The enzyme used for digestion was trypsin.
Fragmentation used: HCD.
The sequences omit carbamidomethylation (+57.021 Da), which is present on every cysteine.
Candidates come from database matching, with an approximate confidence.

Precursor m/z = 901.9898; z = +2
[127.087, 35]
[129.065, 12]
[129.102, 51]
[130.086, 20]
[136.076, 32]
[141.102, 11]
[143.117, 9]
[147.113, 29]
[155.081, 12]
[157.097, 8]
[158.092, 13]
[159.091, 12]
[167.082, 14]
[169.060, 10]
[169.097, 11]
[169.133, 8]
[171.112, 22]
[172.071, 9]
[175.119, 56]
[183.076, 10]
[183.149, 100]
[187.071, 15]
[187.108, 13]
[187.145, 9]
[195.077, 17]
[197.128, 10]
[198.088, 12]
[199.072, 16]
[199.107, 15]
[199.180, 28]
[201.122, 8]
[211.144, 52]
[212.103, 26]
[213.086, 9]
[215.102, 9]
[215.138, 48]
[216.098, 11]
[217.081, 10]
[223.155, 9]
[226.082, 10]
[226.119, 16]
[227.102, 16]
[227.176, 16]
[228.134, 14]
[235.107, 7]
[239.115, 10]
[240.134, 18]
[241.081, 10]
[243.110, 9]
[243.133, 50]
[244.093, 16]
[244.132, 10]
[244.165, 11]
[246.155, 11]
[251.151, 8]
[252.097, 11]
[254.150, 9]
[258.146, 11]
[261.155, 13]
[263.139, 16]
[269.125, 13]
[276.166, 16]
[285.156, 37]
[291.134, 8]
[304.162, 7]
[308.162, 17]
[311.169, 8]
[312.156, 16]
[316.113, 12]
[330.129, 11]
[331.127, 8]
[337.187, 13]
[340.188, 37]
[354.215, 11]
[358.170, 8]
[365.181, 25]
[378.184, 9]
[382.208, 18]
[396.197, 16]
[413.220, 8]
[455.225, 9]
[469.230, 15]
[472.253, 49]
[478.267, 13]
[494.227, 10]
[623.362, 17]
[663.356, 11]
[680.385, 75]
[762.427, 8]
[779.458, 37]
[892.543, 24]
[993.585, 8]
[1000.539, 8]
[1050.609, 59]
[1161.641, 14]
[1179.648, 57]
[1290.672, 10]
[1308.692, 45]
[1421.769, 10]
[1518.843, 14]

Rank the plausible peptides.
- IGNPLEEGTLVGPLHTR | secure

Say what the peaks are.
143.117 -> a2 | 158.092 -> y1-NH3 | 171.112 -> b2 | 175.119 -> y1 | 254.150 -> internal VGP | 269.125 -> internal GNP | 276.166 -> y2 | 285.156 -> b3 | 316.113 -> internal EEG | 340.188 -> internal PLE | 354.215 -> a4 | 365.181 -> b4-NH3 | 382.208 -> b4 | 396.197 -> y3-NH3 | 413.220 -> y3 | 469.230 -> internal PLEE | 478.267 -> b5-NH3 | 623.362 -> y5 | 663.356 -> y6-NH3 | 680.385 -> y6 | 762.427 -> y7-NH3 | 779.458 -> y7 | 892.543 -> y8 | 993.585 -> y9 | 1050.609 -> y10 | 1161.641 -> y11-H2O | 1179.648 -> y11 | 1290.672 -> y12-H2O | 1308.692 -> y12 | 1421.769 -> y13 | 1518.843 -> y14

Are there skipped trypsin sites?
Zero missed sites.

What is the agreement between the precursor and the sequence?
The calculated m/z comes out at 901.9916, for an error of -2.0 ppm.

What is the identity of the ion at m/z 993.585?
The ion observed at m/z 993.585 is y9. It represents the last 9 residues (TLVGPLHTR), charge 1+.